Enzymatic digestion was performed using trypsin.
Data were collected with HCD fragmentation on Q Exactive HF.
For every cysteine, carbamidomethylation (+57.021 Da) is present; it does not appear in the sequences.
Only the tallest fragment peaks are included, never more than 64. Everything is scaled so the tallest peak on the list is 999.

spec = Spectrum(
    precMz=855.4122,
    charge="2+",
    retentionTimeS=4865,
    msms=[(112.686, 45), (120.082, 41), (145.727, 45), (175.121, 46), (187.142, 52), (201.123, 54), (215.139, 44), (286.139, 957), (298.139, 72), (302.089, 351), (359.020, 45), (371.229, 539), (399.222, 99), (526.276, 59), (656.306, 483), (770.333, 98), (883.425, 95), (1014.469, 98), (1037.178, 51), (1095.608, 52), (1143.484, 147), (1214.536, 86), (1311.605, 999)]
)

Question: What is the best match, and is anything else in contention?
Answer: IGDIPAEMIEDDVHR
Probability correct: 0.99

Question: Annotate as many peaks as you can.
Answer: y1 at 175.121, y4 at 526.276, y6 at 770.333, y7 at 883.425, y8 at 1014.469, y10 at 1214.536, y11 at 1311.605, y11^2 at 656.306, b3 at 286.139, b4 at 399.222, a4 at 371.229, PAE internal at 298.139

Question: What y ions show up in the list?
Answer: y1, y4, y6, y7, y8, y10 and y11.

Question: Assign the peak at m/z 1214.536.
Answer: m/z 1214.536 represents y10, namely the last 10 residues (AEMIEDDVHR), charge 1+.